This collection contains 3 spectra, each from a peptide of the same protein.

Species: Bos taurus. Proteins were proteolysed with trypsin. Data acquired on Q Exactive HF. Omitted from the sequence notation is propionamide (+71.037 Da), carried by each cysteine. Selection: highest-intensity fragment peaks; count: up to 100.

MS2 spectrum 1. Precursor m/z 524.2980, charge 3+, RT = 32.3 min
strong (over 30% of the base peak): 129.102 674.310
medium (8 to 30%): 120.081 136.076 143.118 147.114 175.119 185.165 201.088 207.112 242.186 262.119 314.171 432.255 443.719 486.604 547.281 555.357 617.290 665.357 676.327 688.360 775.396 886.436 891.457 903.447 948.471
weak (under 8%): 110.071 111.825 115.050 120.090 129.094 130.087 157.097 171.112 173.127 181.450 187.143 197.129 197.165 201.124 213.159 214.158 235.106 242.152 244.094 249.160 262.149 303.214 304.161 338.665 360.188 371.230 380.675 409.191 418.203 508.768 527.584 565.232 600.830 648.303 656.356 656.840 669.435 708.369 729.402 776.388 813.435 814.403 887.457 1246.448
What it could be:
1. LKEALLQVEDERK	0.99
Explained peaks: 129.102 is y1-H2O, 775.396 is y6, 676.327 is y5, 432.255 is y3, 665.357 is y11²⁺, 547.281 is y4, 314.171 is int(EAL), 903.447 is y7, 242.186 is b2, 147.114 is y1, 555.357 is b5, 886.436 is y7-NH3, 443.719 is y7-NH3²⁺, 486.604 is y12³⁺, 130.087 is y1-NH3, 338.665 is y5²⁺, 729.402 is y12²⁺, 656.356 is y11-H2O²⁺, 508.768 is y8²⁺, 656.840 is y11-NH3²⁺, 600.830 is y10²⁺, 303.214 is y2, 371.230 is b3

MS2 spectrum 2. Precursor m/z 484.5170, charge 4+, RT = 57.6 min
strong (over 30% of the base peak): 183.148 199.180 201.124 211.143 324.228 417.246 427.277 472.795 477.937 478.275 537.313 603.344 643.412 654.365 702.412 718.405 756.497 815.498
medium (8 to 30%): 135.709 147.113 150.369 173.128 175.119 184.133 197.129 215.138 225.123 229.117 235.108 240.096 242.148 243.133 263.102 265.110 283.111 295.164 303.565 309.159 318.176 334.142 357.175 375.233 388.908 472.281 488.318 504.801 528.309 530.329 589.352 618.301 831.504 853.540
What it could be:
1. LQDFASTVELLEEGKKK	0.99
Explained peaks: 537.313 is y9²⁺, 718.405 is y6, 472.795 is y8²⁺, 478.275 is y13³⁺ iso1, 477.937 is y13³⁺, 242.148 is b2, 831.504 is y7, 147.113 is y1, 528.309 is y9-H2O²⁺, 357.175 is b3, 225.123 is b2-NH3, 197.129 is y5³⁺

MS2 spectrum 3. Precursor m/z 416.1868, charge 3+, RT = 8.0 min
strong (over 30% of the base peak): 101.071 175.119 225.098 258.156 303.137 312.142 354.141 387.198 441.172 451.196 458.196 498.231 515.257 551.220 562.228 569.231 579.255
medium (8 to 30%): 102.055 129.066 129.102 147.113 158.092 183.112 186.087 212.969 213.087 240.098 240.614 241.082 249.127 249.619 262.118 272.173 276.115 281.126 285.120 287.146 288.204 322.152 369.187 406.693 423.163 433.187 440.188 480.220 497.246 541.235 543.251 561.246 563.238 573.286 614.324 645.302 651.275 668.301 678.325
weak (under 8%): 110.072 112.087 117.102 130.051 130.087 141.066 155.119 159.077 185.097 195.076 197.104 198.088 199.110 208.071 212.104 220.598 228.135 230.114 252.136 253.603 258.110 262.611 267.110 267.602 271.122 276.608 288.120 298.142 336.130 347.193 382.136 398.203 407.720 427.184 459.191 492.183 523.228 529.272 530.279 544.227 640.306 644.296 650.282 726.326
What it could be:
1. SHESQVQEM[Oxidation]R	0.99
Explained peaks: 569.231 is b5, 515.257 is y4-CH4SO, 579.255 is y4, 225.098 is b2, 387.198 is y3-CH4SO, 354.141 is b3, 451.196 is y3, 101.071 is Imm-Q, 562.228 is y4-NH3, 551.220 is b5-H2O, 258.156 is y2-CH4SO, 175.119 is y1, 441.172 is b4, 322.152 is y2, 158.092 is y1-NH3, 668.301 is b6, 423.163 is b4-H2O, 281.126 is y4-H2O²⁺, 285.120 is b5²⁺, 614.324 is y5-CH4SO, 276.115 is b5-H2O²⁺, 102.055 is Imm-E, 561.246 is y4-H2O, 541.235 is a5, 240.098 is int(QE-H2O), 651.275 is b6-NH3, 433.187 is y3-H2O, 678.325 is y5, 336.130 is b3-H2O, 230.114 is int(QE-CO), 110.072 is Imm-H, 112.087 is Imm-R-NH3, 267.110 is int(HE), 197.104 is a2, 228.135 is int(QV), 258.110 is int(QE), 640.306 is a6, 276.608 is b5-NH3²⁺, 650.282 is b6-H2O

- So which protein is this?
  Myosin-11 (MYH11, A0A3Q1LWN6).